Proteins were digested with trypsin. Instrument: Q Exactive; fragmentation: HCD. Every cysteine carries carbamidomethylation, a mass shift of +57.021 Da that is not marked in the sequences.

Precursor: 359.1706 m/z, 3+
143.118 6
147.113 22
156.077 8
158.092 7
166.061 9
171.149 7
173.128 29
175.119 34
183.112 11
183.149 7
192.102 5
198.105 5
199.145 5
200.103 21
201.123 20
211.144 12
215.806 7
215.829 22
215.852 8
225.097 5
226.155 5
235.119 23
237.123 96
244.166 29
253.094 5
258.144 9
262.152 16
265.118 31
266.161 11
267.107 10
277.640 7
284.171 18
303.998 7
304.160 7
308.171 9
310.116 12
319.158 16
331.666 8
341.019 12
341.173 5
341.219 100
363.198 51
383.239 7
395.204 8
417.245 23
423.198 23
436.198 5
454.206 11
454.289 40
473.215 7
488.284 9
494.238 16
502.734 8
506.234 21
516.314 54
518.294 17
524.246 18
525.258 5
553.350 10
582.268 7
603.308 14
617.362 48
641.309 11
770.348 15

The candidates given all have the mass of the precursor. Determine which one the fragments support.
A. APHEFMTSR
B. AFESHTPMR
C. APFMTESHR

Choice A (APHEFMTSR). Ion types: b and y; matched: 9 for A, 4 for B and 3 for C.

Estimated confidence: very high, 99%
Explained peaks: 158.092 = y1-17, 175.119 = y1, 262.152 = y2, 363.198 = y3, 454.206 = y7^2, 494.238 = y4, 502.734 = y8^2, 582.268 = b5, 641.309 = y5, 770.348 = y6
Probably mixed in: HDGITVAVHK (3+), giving 147.113 = y1, 253.094 = b2, 284.171 = y2, 310.116 = b3, 383.239 = y3, 423.198 = b4, 524.246 = b5